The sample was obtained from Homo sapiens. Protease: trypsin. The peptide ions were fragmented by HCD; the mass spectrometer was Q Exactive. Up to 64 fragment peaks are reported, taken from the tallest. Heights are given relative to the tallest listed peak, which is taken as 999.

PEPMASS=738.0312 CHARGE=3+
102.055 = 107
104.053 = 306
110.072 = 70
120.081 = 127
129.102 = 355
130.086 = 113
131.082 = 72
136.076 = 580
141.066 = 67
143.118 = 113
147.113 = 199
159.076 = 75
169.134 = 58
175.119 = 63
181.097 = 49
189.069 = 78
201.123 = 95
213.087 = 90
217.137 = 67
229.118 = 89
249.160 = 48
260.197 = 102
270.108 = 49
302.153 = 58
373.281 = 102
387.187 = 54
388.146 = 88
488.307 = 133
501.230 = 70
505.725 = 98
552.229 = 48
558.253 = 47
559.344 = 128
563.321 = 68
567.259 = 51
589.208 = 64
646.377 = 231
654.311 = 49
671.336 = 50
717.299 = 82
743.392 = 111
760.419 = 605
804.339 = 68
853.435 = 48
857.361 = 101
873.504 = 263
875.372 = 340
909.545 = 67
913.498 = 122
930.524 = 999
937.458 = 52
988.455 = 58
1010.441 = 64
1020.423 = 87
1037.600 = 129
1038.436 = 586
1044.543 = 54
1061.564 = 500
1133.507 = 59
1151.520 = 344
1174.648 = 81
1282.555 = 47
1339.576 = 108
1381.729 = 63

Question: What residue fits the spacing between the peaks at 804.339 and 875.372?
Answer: The spacing of 71.033 matches alanine (A), whose residue mass is 71.037.

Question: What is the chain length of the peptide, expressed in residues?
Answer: Peptide length = 21 residues.

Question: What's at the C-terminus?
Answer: Lysine (K).

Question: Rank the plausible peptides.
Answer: GTEDADKSAYLMGLNSADLLK
Confidence: 99%

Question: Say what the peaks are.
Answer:
  102.055 E immonium
  104.053 M immonium
  129.102 y1-H2O
  130.086 y1-NH3
  131.082 a2
  136.076 Y immonium
  141.066 b2-H2O
  147.113 y1
  159.076 b2
  189.069 int MG
  201.123 int DL-CO
  229.118 int DL
  260.197 y2
  270.108 b3-H2O
  302.153 int LMG
  373.281 y3
  387.187 int SADL
  388.146 int NSAD
  488.307 y4
  559.344 y5
  567.259 b11-H2O++
  589.208 b6
  646.377 y6
  717.299 b7
  743.392 y7-NH3
  760.419 y7
  804.339 b8
  857.361 b9-H2O
  873.504 y8
  875.372 b9
  913.498 y9-NH3
  930.524 y9
  1010.441 a10
  1020.423 b10-H2O
  1038.436 b10
  1044.543 y10-NH3
  1061.564 y10
  1133.507 b11-H2O
  1151.520 b11
  1174.648 y11
  1282.555 b12
  1339.576 b13

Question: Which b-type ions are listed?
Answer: b2, b6, b7, b8, b9, b10, b11, b12 and b13.

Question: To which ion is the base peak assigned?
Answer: m/z 930.524 is assigned as y9, that is, the last 9 residues (GLNSADLLK), charge 1+.

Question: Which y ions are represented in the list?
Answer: y1, y2, y3, y4, y5, y6, y7, y8, y9, y10 and y11.

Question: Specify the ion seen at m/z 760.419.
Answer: The peak at m/z 760.419 is the ion y7, which here means the last 7 residues (NSADLLK), charge 1+.